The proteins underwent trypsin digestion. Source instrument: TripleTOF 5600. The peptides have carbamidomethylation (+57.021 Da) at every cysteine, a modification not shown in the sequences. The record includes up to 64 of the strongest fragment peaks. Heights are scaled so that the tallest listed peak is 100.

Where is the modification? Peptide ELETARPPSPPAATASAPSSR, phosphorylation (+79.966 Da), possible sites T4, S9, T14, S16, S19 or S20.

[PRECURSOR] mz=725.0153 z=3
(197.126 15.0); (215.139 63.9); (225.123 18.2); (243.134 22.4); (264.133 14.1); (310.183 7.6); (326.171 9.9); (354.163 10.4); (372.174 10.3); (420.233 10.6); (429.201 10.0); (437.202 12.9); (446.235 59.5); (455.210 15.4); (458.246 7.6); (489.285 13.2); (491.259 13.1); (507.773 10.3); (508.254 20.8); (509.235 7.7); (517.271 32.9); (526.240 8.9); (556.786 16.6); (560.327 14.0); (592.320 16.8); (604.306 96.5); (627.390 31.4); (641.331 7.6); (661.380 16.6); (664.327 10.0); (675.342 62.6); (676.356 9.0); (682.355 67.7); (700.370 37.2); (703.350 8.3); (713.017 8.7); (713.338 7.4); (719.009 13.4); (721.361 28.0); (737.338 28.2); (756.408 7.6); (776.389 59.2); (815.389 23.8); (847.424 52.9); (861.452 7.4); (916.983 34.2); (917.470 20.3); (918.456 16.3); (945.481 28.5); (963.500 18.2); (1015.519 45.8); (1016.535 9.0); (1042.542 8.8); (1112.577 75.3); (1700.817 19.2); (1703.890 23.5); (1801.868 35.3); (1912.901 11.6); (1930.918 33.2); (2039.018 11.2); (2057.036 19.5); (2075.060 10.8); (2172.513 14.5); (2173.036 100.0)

b6 at 700.370, y15^2 at 737.338 and y16^2 at 815.389: consistent with S9, not with T4. When tested against y8 at 776.389, y9 at 847.424 and y12 at 1112.577, the placement at S9 holds and the placement at T14 does not. ion(s): y6 at 604.306, y7 at 675.342 and y12 at 1112.577 | fits: S9 | does not fit: S16. The peptide is ELETARPPS[+79.9663]PPAATASAPSSR, with the modification on S9.

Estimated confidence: high, 99%
Ions assigned: 215.139 a2, 225.123 b2-18, 243.134 b2, 354.163 b3-18, 372.174 b3, 446.235 y4, 455.210 b4-18, 508.254 y11^2, 517.271 y5, 526.240 b5-18, 556.786 y12^2, 604.306 y6, 675.342 y7, 682.355 b6-18, 700.370 b6, 719.009 parent-18^3, 737.338 y15^2, 776.389 y8, 815.389 y16^2, 847.424 y9, 916.983 y19-98^2, 918.456 y10, 963.500 b9-98, 1015.519 y11, 1112.577 y12, 1700.817 y17, 1703.890 y18-98, 1801.868 y18, 1912.901 y19-18, 1930.918 y19, 2173.036 parent